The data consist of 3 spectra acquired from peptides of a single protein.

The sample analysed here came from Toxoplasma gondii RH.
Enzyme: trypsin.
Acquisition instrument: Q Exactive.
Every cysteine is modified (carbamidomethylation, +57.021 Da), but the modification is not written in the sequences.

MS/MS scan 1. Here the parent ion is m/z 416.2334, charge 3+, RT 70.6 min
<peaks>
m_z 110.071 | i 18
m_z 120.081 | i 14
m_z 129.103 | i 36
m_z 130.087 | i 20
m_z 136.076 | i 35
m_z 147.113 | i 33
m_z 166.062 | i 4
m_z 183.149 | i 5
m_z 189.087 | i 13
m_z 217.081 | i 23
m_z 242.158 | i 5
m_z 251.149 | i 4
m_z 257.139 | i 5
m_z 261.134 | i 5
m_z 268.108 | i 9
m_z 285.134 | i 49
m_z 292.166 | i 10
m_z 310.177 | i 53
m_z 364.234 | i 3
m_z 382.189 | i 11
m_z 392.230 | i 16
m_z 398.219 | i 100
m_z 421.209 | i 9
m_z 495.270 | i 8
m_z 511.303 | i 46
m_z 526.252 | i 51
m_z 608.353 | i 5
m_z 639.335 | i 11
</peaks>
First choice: FHILPLSEYK
Probability correct: 99%
Labelled peaks: 110.071 (imm. H), 120.081 (imm. F), 129.103 (y1-H2O+), 130.087 (y1-NH3+), 136.076 (imm. Y), 147.113 (y1+), 189.087 (int. SE-CO), 217.081 (int. SE), 251.149 (int. HI), 257.139 (a2+), 285.134 (b2+), 292.166 (y2-H2O+), 310.177 (y2+), 364.234 (int. HIL), 398.219 (b3+), 421.209 (y3-H2O+), 511.303 (b4+), 526.252 (y4+), 608.353 (b5+), 639.335 (y5+)

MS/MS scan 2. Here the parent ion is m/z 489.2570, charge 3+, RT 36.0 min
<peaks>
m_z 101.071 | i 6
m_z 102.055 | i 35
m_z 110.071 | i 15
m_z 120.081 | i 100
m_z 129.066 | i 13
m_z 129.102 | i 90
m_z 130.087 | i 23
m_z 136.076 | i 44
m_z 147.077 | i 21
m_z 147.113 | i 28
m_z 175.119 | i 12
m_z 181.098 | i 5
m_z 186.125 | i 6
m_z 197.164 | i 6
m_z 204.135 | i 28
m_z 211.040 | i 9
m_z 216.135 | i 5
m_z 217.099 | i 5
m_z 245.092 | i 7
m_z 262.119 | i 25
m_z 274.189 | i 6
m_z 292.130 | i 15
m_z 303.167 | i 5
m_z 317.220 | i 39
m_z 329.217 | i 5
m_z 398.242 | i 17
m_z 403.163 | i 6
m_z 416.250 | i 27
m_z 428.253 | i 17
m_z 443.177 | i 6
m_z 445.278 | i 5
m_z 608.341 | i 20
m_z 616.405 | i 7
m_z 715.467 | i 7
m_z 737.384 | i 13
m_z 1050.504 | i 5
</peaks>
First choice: SSKLPSEEYQLGK
Probability correct: 99%
Labelled peaks: 101.071 (imm. Q), 102.055 (imm. E), 129.102 (y1-H2O+), 130.087 (y1-NH3+), 136.076 (imm. Y), 147.077 (a2+), 147.113 (y1+), 186.125 (y2-H2O+), 204.135 (y2+), 216.135 (int. SK), 292.130 (int. YQ), 303.167 (b3+), 317.220 (y3+), 329.217 (int. SKL), 398.242 (b4-H2O+), 416.250 (b4+), 428.253 (y4-NH3+), 443.177 (int. PSEE), 445.278 (y4+), 608.341 (y5+), 737.384 (y6+), 1050.504 (y9+)

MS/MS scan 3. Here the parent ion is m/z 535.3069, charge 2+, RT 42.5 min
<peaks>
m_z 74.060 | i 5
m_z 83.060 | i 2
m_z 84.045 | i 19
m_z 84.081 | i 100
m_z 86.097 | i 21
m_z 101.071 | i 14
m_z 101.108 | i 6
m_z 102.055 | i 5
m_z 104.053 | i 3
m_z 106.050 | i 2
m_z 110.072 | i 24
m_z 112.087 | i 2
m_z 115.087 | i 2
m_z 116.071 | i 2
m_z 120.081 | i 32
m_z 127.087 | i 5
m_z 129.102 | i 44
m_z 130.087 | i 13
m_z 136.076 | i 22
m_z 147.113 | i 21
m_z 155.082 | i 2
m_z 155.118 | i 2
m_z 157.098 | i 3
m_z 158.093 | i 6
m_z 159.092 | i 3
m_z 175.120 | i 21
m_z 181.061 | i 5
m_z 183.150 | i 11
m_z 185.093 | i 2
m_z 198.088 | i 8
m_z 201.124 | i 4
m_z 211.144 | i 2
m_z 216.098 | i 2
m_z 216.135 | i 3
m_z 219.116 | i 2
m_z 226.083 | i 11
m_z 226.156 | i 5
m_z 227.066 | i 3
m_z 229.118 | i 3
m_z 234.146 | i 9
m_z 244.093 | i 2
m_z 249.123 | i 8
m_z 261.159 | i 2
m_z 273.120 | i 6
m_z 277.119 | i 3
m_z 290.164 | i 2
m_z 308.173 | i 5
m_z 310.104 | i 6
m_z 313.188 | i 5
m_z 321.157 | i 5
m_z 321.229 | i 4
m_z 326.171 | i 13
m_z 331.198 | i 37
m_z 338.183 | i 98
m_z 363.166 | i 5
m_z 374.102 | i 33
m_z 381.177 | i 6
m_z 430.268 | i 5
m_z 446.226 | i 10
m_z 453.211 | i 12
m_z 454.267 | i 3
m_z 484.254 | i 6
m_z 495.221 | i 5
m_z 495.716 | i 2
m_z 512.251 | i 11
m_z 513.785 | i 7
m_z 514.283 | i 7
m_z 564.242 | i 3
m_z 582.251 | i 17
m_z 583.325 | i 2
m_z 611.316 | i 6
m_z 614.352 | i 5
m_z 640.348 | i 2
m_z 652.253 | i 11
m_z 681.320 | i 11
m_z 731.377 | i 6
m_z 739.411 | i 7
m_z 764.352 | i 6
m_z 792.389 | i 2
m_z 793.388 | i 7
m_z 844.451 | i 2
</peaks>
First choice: KPLDWVPSK
Probability correct: 99%
Labelled peaks: 84.081 (imm. K-NH3), 86.097 (imm. L/I), 101.108 (a1+), 129.102 (y1-H2O+), 130.087 (y1-NH3+), 147.113 (y1+), 159.092 (imm. W), 216.135 (y2-H2O+), 226.156 (b2+), 234.146 (y2+), 313.188 (y3-H2O+), 321.229 (b3-H2O+), 331.198 (y3+), 430.268 (y4+), 454.267 (b4+), 640.348 (b5+), 731.377 (y6+), 739.411 (b6+), 844.451 (y7+)

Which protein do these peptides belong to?
Myosin-A (O00934).

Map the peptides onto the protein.
FHILPLSEYK (307-316), KPLDWVPSK (676-684), SSKLPSEEYQLGK (743-755).

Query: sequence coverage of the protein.
32 of its 831 residues (4%).